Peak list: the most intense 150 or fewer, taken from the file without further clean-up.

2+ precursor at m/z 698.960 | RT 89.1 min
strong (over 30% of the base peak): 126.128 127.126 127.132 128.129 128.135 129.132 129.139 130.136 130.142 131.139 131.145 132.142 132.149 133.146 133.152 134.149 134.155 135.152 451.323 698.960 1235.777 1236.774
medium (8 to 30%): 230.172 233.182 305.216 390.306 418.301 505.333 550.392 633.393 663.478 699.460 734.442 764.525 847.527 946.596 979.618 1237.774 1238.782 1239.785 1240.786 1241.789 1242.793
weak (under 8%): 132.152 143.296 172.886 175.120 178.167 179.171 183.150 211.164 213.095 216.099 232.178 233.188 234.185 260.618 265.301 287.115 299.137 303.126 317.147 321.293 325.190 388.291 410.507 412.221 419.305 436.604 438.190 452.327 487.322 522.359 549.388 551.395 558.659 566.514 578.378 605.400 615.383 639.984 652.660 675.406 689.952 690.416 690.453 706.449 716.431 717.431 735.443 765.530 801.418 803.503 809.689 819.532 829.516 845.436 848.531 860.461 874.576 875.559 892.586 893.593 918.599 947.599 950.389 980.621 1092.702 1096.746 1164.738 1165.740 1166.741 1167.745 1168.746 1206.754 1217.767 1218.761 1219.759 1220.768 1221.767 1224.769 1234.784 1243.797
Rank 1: [TMTpro]-LSQTLVK[TMTpro]
Match confidence: very high
Elemental formula: C51[13C]14H115N11[15N]4O17 | Share of listed intensity explained: 84% | Bond coverage: 6 of 6 | Protein match: Centrosomal protein of 170 kDa protein B (Cep170b, Q80U49) | Position in protein: 1314-1320 | Species: Mus musculus | Observed mass: 1395.905 Da
Interpreted peaks: 131.15 tag reporter; 135.15 tag reporter; 132.14 tag reporter; 131.14 tag reporter; 134.16 tag reporter; 132.15 tag reporter; 133.15 tag reporter; 134.15 tag reporter; 133.15 tag reporter; 698.96 precursor^2; 128.13 tag reporter; 130.14 tag reporter; 451.32 y1; 127.13 tag reporter; 129.13 tag reporter; 130.14 tag reporter; 129.14 tag reporter; 128.14 tag reporter; 126.13 tag reporter; 127.13 tag reporter; 847.53 b5; 699.46 precursor^2+i; 418.30 b1; 734.44 b4; 550.39 y2; 946.60 b6; 390.31 a1; 633.39 b3; 979.62 y6; 764.53 y4; 305.22 cleaved tag; 663.48 y3; 505.33 b2; 605.40 a3; 947.60 b6+i; 819.53 a5; 980.62 y6+i; 829.52 b5-18; 735.44 b4+i; 848.53 b5+i; 892.59 y5; 716.43 b4-18; 690.45 precursor-17^2; 615.38 b3-18; 132.15 tag reporter; 299.14 SQT-18 internal; 706.45 a4; 317.15 SQT internal; 875.56 y5-17; 216.10 SQ internal; 419.31 b1+i; 551.40 y2+i; 893.59 y5+i; 689.95 precursor-18^2; 452.33 y1+i; 918.60 a6; 874.58 y5-18; 765.53 y4+i; 487.32 b2-18; 717.43 b4-18+i

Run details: The biological material was derived from Mus musculus. Conditions of this sample: run type: fraction series; material: hippocampus; fraction: 15. Protein digestion was performed with trypsin. Mass spectrometer Orbitrap Exploris 480, fragmentation HCD.